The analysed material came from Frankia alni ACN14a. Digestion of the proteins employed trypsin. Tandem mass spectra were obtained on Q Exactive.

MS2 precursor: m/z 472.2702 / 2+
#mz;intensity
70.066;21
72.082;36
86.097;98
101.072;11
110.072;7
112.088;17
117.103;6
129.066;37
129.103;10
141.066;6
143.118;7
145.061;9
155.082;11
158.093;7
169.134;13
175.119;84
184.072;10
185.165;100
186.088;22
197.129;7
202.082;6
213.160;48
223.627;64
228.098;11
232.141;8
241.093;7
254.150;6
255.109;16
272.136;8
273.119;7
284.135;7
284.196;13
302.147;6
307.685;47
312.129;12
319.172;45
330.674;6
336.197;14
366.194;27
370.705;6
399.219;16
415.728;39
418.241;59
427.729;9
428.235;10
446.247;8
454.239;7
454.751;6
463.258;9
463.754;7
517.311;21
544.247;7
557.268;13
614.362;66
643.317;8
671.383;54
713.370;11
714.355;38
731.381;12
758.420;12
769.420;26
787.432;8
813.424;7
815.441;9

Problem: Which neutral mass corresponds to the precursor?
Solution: 942.526 Da, calculated as (m/z − 1.00728) × 2.

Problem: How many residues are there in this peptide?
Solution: The peptide is 8 residues long.

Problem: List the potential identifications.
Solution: IVAVDRDR
ID confidence: 99%
Lower-ranked matches: nothing close

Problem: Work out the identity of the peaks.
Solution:
Imm-V: 72.082
Imm-L/I: 86.097
Imm-R-NH3: 112.088
y1-NH3+: 158.093
y1+: 175.119
a2+: 185.165
b2+: 213.160
y2-H2O+: 272.136
y2-NH3+: 273.119
b3+: 284.196
y5++: 330.674
y6++: 366.194
y7++: 415.728
y3-H2O+: 428.235
y3+: 446.247
precursor-NH3++: 463.754
y4-NH3+: 544.247
y5-NH3+: 643.317
y6-H2O+: 713.370
y6-NH3+: 714.355
y6+: 731.381
b7+: 769.420
y7-NH3+: 813.424
Looks chimeric with: AGGSGPVVSGR (2+, m/z 472.25): b2+ 129.066, b3+ 186.088, y2+ 232.141, y3+ 319.172, y4+ 418.241, y5+ 517.311, y6+ 614.362, y7+ 671.383, y8+ 758.420, y9+ 815.441